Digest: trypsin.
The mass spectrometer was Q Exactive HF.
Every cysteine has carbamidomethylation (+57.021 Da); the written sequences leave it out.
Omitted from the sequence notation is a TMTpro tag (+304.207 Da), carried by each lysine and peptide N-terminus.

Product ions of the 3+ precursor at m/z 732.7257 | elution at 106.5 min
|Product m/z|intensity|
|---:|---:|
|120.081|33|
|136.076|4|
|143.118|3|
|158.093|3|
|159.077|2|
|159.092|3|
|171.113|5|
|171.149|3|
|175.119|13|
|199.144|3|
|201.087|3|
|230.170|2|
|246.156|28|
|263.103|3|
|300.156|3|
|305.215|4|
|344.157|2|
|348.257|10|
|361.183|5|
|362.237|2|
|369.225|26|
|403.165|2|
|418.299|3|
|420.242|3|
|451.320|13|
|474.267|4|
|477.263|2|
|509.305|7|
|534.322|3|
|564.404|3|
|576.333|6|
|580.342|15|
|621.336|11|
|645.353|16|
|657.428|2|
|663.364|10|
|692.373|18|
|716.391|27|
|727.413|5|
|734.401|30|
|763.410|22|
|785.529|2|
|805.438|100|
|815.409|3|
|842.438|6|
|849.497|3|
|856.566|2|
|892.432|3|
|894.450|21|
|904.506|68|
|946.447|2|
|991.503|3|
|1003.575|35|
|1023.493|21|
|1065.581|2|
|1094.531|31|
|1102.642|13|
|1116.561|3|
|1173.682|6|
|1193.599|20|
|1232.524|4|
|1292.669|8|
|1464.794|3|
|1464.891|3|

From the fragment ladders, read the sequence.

Precursor m/z 732.7257, charge 3+, neutral mass 2195.155 Da.

y ions: C-terminus first, starting mass water plus a proton (19.018):
y1 175.119: +156.101 = R
y2 246.156: +71.037 = A
y3 361.183: +115.027 = D
y4 474.267: +113.084 = L/I
y5 621.336: +147.069 = F
y6 692.373: +71.037 = A
y7 763.410: +71.037 = A
y8 894.450: +131.040 = M
y9 1023.493: +129.043 = E
y10 1094.531: +71.038 = A
y11 1193.599: +99.068 = V
y12 1292.669: +99.070 = V
From the last y ion up to MH+: 903.49 = a gap (residues unknown)

b series read N-terminus first; origin at a proton (1.007):
b1 420.242: +419.235 = D with the terminal +304.21
b2 477.263: +57.021 = G
b3 576.333: +99.070 = V
b4 663.364: +87.031 = S
b5 734.401: +71.037 = A
b6 805.438: +71.037 = A
b7 904.506: +99.068 = V
b8 1003.575: +99.069 = V
b9 1102.642: +99.067 = V
b10 1173.682: +71.040 = A

Peptide matched to the spectrum: DGVSAAVVVAEMAAFLDAR, computed mass 2195.158 Da. The ladders do not distinguish L from I.

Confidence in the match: firm, 99%
Interpreted peaks: 175.119 [y1]; 246.156 [y2]; 361.183 [y3]; 474.267 [y4]; 621.336 [y5]; 692.373 [y6]; 763.410 [y7]; 894.450 [y8]; 1023.493 [y9]; 1094.531 [y10]; 1193.599 [y11]; 1292.669 [y12]; 420.242 [b1]; 477.263 [b2]; 576.333 [b3]; 663.364 [b4]; 734.401 [b5]; 805.438 [b6]; 904.506 [b7]; 1003.575 [b8]; 1102.642 [b9]; 1173.682 [b10]; 158.093 [y1-NH3]; 344.157 [y3-NH3]; 645.353 [b4-H2O]; 716.391 [b5-H2O]; 143.118 [internal AV-CO]; 159.077 [internal SA]; 171.113 [internal AV]; 171.149 [internal VV-CO]; 199.144 [internal VV]; 201.087 [internal AE]; 300.156 [internal VAE]; 403.165 [internal AEMA]; 120.081 [immonium F]; 305.215 [tag ion]